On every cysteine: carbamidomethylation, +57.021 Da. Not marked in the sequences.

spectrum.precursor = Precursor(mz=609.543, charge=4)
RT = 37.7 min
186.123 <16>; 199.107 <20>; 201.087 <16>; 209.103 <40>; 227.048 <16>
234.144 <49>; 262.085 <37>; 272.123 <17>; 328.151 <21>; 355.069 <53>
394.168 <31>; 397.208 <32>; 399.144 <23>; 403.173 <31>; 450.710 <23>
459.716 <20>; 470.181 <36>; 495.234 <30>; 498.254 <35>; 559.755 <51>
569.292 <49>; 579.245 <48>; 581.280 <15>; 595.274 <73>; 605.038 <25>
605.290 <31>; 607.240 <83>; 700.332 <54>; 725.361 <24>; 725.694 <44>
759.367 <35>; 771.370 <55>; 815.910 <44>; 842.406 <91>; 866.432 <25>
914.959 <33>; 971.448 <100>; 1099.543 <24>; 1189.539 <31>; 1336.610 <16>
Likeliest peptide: TCHAHPTLAEAFKEAAMATYSK (99%)
Chemical formula: C106H163N29O33S2 | Calculated monoisotopic mass: 2434.1410 Da | Explained intensity: 92% | Backbone bonds with an ion: 19 of 21 | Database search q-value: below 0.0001 | Protein match: Dihydrolipoamide dehydrogenase (CTHT_0048590, G0SB20) | Position in protein: 479-500 | Order not fixed by the main ion series: T1-C2, S21-K22
Fragment matches:
186.123 <16> <n/a>; 199.107 <20> <y3(2+)>; 201.087 <16> <int(AE)>; 209.103 <40> <int(HA)>; 227.048 <16> <n/a>
234.144 <49> <y2>; 262.085 <37> <b2>; 272.123 <17> <int(AEA)>; 328.151 <21> <n/a>; 355.069 <53> <n/a>
394.168 <31> <b7-H2O(2+)>; 397.208 <32> <y3>; 399.144 <23> <b3>; 403.173 <31> <b7(2+)>; 450.710 <23> <b8-H2O(2+)>
459.716 <20> <b8(2+)>; 470.181 <36> <b4>; 495.234 <30> <b9(2+)>; 498.254 <35> <y4>; 559.755 <51> <b10(2+)>
569.292 <49> <y5>; 579.245 <48> <a5>; 581.280 <15> <n/a>; 595.274 <73> <b11(2+)>; 605.038 <25> <p-H2O(4+)>
605.290 <31> <p-NH3(4+)>; 607.240 <83> <b5>; 700.332 <54> <y6>; 725.361 <24> <y20(3+)>; 725.694 <44> <y20(3+) M+1>
759.367 <35> <y14(2+)>; 771.370 <55> <y7>; 815.910 <44> <y15(2+)>; 842.406 <91> <y8>; 866.432 <25> <y16(2+)>
914.959 <33> <y17(2+)>; 971.448 <100> <y9>; 1099.543 <24> <y10>; 1189.539 <31> <b11>; 1336.610 <16> <b12>

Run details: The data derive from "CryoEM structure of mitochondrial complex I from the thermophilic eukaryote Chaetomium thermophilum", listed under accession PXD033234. Species of origin: Thermochaetoides thermophila. Sample conditions: material: purified mitochondrial complex I. The enzyme used for digestion was trypsin. Instrument: Orbitrap Fusion Lumos, HCD.